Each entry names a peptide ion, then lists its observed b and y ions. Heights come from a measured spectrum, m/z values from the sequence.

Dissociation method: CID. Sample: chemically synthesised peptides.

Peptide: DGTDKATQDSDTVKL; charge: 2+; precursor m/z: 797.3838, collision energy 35
* 260.20   0.12 "y2"
* 359.27   0.03 "y3"
* 389.13   0.04 "b4"
* 460.31   0.11 "y4"
* 517.23   0.05 "b5"
* 567.73   0.01 "b11(2+)"
* 575.34   0.03 "y5"
* 588.26   0.12 "b6"
* 603.32   0.18 "y11(2+)"
* 618.25   0.12 "b12(2+)"
* 660.84   0.06 "y12(2+)"
* 662.37   0.28 "y6"
* 667.79   0.02 "b13(2+)"
* 689.31   0.07 "b7"
* 711.36   0.05 "y13(2+)"
* 731.84   0.09 "b14(2+)"
* 739.87   1.00 "y14(2+)"
* 777.40   0.10 "y7"
* 817.37   0.09 "b8"
* 905.46   0.06 "y8"
* 932.40   0.27 "b9"
* 1006.51   0.26 "y9"
* 1019.43   0.05 "b10"
* 1077.54   0.34 "y10"
* 1134.45   0.18 "b11"
* 1205.64   0.04 "y11"
* 1235.50   0.08 "b12"
* 1320.66   0.02 "y12"
* 1334.57   0.37 "b13"

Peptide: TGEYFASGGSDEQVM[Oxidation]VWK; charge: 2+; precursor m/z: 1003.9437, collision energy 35
* 288.12   0.02 "b3"
* 333.19   0.15 "y2"
* 432.26   0.10 "y3"
* 451.18   0.08 "b4"
* 579.30   0.25 "y4"
* 598.25   0.11 "b5"
* 669.29   0.14 "b6"
* 678.36   0.16 "y5"
* 705.32   0.04 "y13(2+)"
* 756.32   0.08 "b7"
* 778.86   0.07 "y14(2+)"
* 806.42   0.14 "y6"
* 813.34   0.07 "b8"
* 860.39   0.18 "y15(2+)"
* 870.36   0.06 "b9"
* 924.91   0.02 "y16(2+)"
* 935.47   0.21 "y7"
* 953.42   0.03 "y17(2+)"
* 957.39   0.07 "b10"
* 1050.49   0.20 "y8"
* 1072.42   0.09 "b11"
* 1137.52   0.27 "y9"
* 1194.55   0.44 "y10"
* 1201.46   0.07 "b12"
* 1251.57   0.83 "y11"
* 1329.52   0.09 "b13"
* 1338.60   1.00 "y12"
* 1409.64   0.62 "y13"
* 1428.59   0.20 "b14"
* 1556.70   0.23 "y14"
* 1575.63   0.11 "b15"
* 1674.70   0.21 "b16"
* 1719.77   0.02 "y15"
* 1860.77   0.09 "b17"

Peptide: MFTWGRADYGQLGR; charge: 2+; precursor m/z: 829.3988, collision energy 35
* 279.12   0.01 "b2"
* 345.22   0.02 "y3"
* 380.16   0.02 "b3"
* 518.27   0.01 "y9(2+)"
* 530.30   0.05 "y5"
* 546.78   0.01 "y10(2+)"
* 623.26   0.02 "b5"
* 639.82   0.03 "y11(2+)"
* 657.29   0.01 "b11(2+)"
* 690.34   0.04 "y12(2+)"
* 693.37   1.00 "y6"
* 763.88   0.02 "y13(2+)"
* 779.37   0.06 "b6"
* 808.39   0.09 "y7"
* 850.40   0.02 "b7"
* 879.43   0.10 "y8"
* 965.43   0.94 "b8"
* 1128.49   0.04 "b9"
* 1185.51   0.02 "b10"
* 1313.57   0.05 "b11"
* 1426.66   0.02 "b12"
* 1483.68   0.05 "b13"

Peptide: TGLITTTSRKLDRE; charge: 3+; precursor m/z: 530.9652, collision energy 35
* 159.08   0.01 "b2"
* 272.16   0.15 "b3"
* 304.16   0.03 "y2"
* 385.24   0.07 "b4"
* 419.19   0.01 "y3"
* 452.25   0.02 "y7(2+)"
* 466.26   0.02 "b9(2+)"
* 486.29   0.02 "b5"
* 502.78   0.06 "y8(2+)"
* 553.30   0.18 "y9(2+)"
* 586.85   0.01 "b11(2+)"
* 587.34   0.03 "b6"
* 603.83   0.66 "y10(2+)"
* 644.37   0.02 "b12(2+)"
* 660.37   1.00 "y5"
* 688.39   0.03 "b7"
* 716.91   0.27 "y12(2+)"
* 722.42   0.14 "b13(2+)"
* 745.42   0.14 "y13(2+)"

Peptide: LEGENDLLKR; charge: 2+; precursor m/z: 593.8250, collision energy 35
* 175.12   0.03 "y1"
* 243.13   0.09 "b2"
* 300.16   0.02 "b3"
* 303.21   0.06 "y2"
* 379.73   0.06 "y6(2+)"
* 416.30   0.09 "y3"
* 429.20   0.03 "b4"
* 472.76   1.00 "y8(2+)"
* 529.38   0.18 "y4"
* 537.28   0.28 "y9(2+)"
* 644.41   0.07 "y5"
* 658.27   0.05 "b6"
* 758.45   0.22 "y6"
* 771.35   0.02 "b7"
* 884.44   0.03 "b8"
* 887.49   0.03 "y7"
* 944.52   0.44 "y8"
* 1012.53   0.01 "b9"
* 1073.56   0.02 "y9"

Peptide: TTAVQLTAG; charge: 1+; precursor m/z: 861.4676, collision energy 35
* 373.21   0.01 "b4"
* 489.27   0.06 "y5"
* 501.27   0.05 "b5"
* 588.34   0.02 "y6"
* 614.35   0.26 "b6"
* 659.37   0.02 "y7"
* 715.40   0.35 "b7"
* 786.44   1.00 "b8"

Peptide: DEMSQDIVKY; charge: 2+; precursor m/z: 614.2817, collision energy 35
* 182.08   0.07 "y1"
* 245.08   0.05 "b2"
* 310.18   0.17 "y2"
* 376.12   0.02 "b3"
* 409.24   0.07 "y3"
* 463.15   0.02 "b4"
* 492.25   0.04 "y8(2+)"
* 522.33   0.03 "y4"
* 523.74   0.50 "b9(2+)"
* 591.21   1.00 "b5"
* 637.36   0.13 "y5"
* 706.23   0.01 "b6"
* 765.41   0.06 "y6"
* 819.32   0.07 "b7"
* 852.45   0.08 "y7"
* 918.39   0.31 "b8"
* 983.49   0.07 "y8"
* 1046.48   0.32 "b9"